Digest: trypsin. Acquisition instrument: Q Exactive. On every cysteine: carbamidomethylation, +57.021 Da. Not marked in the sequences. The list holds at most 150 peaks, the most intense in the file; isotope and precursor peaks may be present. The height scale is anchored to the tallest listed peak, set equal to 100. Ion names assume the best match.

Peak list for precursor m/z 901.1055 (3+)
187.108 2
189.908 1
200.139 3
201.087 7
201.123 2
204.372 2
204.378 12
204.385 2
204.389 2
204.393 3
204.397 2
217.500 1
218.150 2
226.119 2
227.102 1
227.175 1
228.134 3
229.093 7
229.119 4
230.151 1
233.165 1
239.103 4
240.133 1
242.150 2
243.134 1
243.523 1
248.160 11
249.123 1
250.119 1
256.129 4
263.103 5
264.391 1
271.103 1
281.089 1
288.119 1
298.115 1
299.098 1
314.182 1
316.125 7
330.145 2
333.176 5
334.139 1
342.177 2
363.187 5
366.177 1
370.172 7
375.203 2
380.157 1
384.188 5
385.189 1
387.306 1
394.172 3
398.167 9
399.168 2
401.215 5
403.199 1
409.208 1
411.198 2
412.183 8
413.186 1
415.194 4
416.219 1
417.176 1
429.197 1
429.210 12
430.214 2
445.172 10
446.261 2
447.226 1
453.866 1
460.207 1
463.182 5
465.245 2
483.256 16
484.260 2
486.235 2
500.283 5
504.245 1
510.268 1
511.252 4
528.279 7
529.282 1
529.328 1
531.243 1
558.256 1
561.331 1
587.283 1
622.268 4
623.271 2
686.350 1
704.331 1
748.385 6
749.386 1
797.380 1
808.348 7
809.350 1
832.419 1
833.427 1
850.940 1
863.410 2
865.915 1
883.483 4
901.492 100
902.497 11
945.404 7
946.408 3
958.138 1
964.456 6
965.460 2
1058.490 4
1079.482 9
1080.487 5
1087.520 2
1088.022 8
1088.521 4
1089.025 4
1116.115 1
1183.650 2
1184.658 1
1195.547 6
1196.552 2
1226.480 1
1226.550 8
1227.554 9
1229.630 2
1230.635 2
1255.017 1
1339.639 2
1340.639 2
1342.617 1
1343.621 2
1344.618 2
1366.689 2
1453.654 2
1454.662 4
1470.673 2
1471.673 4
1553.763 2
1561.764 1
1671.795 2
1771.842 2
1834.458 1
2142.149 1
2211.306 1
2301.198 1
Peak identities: 248.16 is y2 +TK | 363.19 is y3 +N[+0.9840] | 622.27 is y6 +GSD | 808.35 is y7 +W | 945.40 is y8 +H | 1058.49 is y9 +L | 1195.55 is y10 +H | 1342.62 is y11 +F | 1470.67 is y12 +Q | 1771.84 is y15 +TTV | 1087.52 is y19^2+ | 187.11 is b2 +VS | 415.19 is b5 +GGN | 528.28 is b6 +L | 230.15 is y2-H2O | 460.21 is y4-H2O | 1453.65 is y12-NH3 | 226.12 is b3-H2O | 398.17 is b5-NH3 | 510.27 is b6-H2O | 511.25 is b6-NH3 | 500.28 is a6 | 229.09 is int(GGN) | 256.13 is int(PGT) | 316.13 is int(SGGN) | 342.18 is int(GGNL) | 375.20 is int(VQF) | 403.20 is int(PGTF) | 504.25 is int(PGTFT) | 399.17 is b5-NH3 isotope | 529.28 is b6 isotope | 623.27 is y6 isotope | 809.35 is y7 isotope | 946.41 is y8 isotope | 1196.55 is y10 isotope | 1343.62 is y11 isotope | 1344.62 is y11 2nd isotope
Putative peptide: VSGGNLPGTFTTVQFHLHWGSDN[+0.9840]TK [0.99]
Formula: C121H177N33O38
Precursor mass error: +0.5 ppm
Bond coverage: 13 of 24
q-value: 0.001
Stretches of unproven order: V1-S2, G3-N5, P7-F10, T11-V13, G20-D22, T24-K25